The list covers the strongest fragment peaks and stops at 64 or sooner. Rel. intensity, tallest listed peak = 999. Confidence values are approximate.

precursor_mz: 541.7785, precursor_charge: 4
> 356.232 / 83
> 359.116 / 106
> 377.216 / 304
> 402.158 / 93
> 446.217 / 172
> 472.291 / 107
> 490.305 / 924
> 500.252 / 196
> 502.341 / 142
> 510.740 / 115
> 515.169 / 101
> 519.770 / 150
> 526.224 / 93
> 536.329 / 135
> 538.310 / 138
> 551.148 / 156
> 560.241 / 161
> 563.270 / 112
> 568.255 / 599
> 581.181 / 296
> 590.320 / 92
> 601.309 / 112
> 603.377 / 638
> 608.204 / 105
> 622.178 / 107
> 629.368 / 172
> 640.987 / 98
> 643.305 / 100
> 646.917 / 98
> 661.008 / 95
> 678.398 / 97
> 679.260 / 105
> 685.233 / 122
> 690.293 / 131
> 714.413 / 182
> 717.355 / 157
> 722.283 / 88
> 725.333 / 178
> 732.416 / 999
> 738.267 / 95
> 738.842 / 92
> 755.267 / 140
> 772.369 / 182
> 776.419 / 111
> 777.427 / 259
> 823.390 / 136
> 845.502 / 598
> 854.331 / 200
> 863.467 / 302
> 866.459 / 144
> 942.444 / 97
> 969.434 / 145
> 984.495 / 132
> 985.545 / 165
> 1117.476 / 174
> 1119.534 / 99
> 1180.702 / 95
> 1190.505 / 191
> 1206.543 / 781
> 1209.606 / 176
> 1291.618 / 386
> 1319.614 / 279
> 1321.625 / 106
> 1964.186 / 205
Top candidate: KSM[+15.9949]KGAGTNEDALIEILTTR [good, 90%]
Calculated mass: 2163.1205 Da | Matched intensity: 51% | Bond coverage: 9 of 19 | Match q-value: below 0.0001 | From protein: Annexin A3 (ANXA3, P12429) | Protein positions: 101-120
Fragment annotation: int(NED) (359.116), y3 (377.216), int(GTNE) (402.158), b9²⁺ (446.217), y4-H2O (472.291), y4 (490.305), b10²⁺ (510.740), b11²⁺ (568.255), b6-H2O (601.309), y5 (603.377), y6-H2O (714.413), y6 (732.416), b15-H2O²⁺ (772.369), y7 (845.502), b11-H2O (1117.476), b12 (1206.543), a13 (1291.618), b13 (1319.614)

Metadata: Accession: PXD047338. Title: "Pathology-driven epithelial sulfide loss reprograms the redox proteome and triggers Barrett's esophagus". The sample was sourced from Homo sapiens. Conditions of this sample: material: esophageal biopsy. Proteins were cut into peptides with trypsin. The measurements were made on timsTOF Pro 2.